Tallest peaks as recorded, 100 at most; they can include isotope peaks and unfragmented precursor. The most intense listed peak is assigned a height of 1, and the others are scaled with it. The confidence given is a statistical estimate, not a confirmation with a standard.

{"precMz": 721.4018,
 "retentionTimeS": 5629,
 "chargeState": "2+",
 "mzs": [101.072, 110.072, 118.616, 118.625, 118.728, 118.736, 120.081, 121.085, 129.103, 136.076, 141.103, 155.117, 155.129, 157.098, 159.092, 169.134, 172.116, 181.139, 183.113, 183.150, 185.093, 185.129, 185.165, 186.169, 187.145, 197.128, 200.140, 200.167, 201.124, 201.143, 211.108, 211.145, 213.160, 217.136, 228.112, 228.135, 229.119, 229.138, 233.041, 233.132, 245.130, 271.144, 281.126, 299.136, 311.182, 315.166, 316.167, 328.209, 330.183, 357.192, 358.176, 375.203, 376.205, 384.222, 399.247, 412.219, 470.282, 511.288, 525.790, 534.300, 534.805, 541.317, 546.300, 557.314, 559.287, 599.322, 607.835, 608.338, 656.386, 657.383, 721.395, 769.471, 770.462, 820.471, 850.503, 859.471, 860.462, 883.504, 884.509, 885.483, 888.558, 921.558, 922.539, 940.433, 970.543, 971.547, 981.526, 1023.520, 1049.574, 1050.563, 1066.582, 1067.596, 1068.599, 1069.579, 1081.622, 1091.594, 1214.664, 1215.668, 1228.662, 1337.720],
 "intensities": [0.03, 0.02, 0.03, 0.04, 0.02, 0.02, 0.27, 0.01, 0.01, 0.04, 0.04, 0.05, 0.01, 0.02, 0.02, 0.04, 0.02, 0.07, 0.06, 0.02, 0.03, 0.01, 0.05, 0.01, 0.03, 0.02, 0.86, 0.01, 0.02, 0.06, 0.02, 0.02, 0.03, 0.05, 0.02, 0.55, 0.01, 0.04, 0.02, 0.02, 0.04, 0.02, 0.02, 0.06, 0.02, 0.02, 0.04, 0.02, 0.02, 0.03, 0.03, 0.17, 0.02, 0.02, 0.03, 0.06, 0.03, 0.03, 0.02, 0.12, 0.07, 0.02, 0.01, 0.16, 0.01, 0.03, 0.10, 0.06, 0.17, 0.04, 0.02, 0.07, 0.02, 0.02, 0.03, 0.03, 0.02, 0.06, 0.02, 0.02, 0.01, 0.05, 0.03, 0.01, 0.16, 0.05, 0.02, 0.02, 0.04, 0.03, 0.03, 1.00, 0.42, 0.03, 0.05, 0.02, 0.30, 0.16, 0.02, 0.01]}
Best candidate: NIFPSNLVSAAFR[+6.0201] [99%]
Chemical formula: C60[13C]6H102N18O18; Calculated mass: 1440.7821 Da; Bonds covered: 11 of 12; Source protein: Neutral amino acid transporter B(0) (SLC1A5, Q15758); Species: Homo sapiens; Observed mass: 1440.789 Da; Order not fixed by the main ion series: N1-I2
Assigned peaks: 120.081 [immonium F], 121.085 [immonium F iso1], 157.098 [PS-CO internal], 181.139 [y(1)], 185.093 [PS internal], 185.165 [LV-CO internal], 186.169 [LV-CO internal iso1], 200.140 [a(2)], 201.143 [a(2) iso1], 211.108 [b(2)-NH3], 213.160 [LV internal], 217.136 [FP-CO internal], 228.135 [b(2)], 229.138 [b(2) iso1], 245.130 [FP internal], 281.126 [PSN-H2O internal], 299.136 [PSN internal], 311.182 [y(2)-NH3], 315.166 [SNL internal], 328.209 [y(2)], 357.192 [b(3)-H2O], 358.176 [b(3)-NH3], 375.203 [b(3)], 376.205 [b(3) iso1], 399.247 [y(3)], 412.219 [PSNL internal], 470.282 [y(4)], 511.288 [PSNLV internal], 525.790 [y(10)-NH3++], 534.300 [y(10)++], 534.805 [y(10)++ iso1], 557.314 [y(5)], 559.287 [b(5)], 599.322 [y(11)-NH3++], 607.835 [y(11)++], 608.338 [y(11)++ iso1], 656.386 [y(6)], 721.395 [precursor++], 769.471 [y(7)], 883.504 [y(8)], 884.509 [y(8) iso1], 885.483 [b(8)], 970.543 [y(9)], 971.547 [y(9) iso1], 1050.563 [y(10)-NH3], 1067.596 [y(10)], 1068.599 [y(10) iso1], 1214.664 [y(11)], 1215.668 [y(11) iso1]

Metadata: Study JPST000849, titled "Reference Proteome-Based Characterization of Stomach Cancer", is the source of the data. The sample was taken from Homo sapiens. Recorded for this sample: strain: SNU-1; material: cells; health: stomach cancer; fraction: fraction 7. Proteolytic enzyme: trypsin. The instrument in this experiment was Q Exactive; ions were fragmented by HCD.